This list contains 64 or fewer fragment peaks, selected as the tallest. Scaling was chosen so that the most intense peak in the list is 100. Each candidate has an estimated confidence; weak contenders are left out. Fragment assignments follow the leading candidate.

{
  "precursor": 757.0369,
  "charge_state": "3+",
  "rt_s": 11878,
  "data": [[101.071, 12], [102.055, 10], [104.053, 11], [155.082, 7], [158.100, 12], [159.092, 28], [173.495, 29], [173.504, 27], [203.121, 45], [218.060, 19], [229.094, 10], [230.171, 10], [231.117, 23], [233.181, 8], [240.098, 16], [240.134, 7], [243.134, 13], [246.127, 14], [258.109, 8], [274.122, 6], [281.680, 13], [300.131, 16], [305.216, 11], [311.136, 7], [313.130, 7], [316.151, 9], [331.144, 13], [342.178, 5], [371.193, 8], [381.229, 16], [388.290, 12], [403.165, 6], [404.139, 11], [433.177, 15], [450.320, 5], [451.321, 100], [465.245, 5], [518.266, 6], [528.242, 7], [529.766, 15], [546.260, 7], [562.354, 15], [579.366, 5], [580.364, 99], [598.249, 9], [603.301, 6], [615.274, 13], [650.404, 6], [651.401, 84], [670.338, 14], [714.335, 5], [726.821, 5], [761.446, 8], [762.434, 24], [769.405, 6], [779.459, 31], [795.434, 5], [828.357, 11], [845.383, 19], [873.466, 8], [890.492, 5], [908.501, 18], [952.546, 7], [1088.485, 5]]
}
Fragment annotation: 451.321 -> y1 +K[+304.2071], 580.364 -> y2 +E, 651.401 -> y3 +A, 779.459 -> y4 +Q, 908.501 -> y5 +E, 231.117 -> b2 +MV, 433.177 -> b4 +SD, 546.260 -> b5 +I, 845.383 -> b8 +NNA, 1088.485 -> b10 +WG, 562.354 -> y2-H2O, 281.680 -> y2-H2O(2+), 761.446 -> y4-H2O, 762.434 -> y4-NH3, 381.229 -> y4-H2O(2+), 890.492 -> y5-H2O, 828.357 -> b8-NH3, 203.121 -> a2, 518.266 -> a5, 218.060 -> int(GC[+57.0215]), 229.094 -> int(NN), 240.098 -> int(EQ-H2O), 243.134 -> int(LE), 246.127 -> int(C[+57.0215]L-CO), 258.109 -> int(EQ), 274.122 -> int(C[+57.0215]L), 300.131 -> int(NNA), 316.151 -> int(SDI), 331.144 -> int(GC[+57.0215]L), 342.178 -> int(INN), 371.193 -> int(LEQ), 403.165 -> int(C[+57.0215]LE), 404.139 -> int(WGC[+57.0215]), 101.071 -> Q immonium, 102.055 -> E immonium, 104.053 -> M immonium, 159.092 -> W immonium, 305.216 -> tag ion
Top candidate: MVSDINNAWGC[+57.0215]LEQAEK[+304.2071], confident, 99%
Modifications: carbamidomethylation on C11 and a TMTpro tag on K17
Molecular formula: C90[13C]7H154N24[15N]2O32S2
Calculated mass: 2268.0839 Da
Share of listed intensity explained: 76%
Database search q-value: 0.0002
Protein match: Alpha-actinin-1 (Actn1, Q7TPR4)
Location: 360-376
Taxon: Mus musculus
Precursor neutral mass: 2268.089 Da
Order not shown by the fragments: M1-V2, S3-D4, N6-A8, W9-G10, C11-L12

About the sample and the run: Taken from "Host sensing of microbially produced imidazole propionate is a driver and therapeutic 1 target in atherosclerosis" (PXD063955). Source organism: Mus musculus. The protease here was trypsin. Instrument: Orbitrap Fusion (fragmentation by HCD).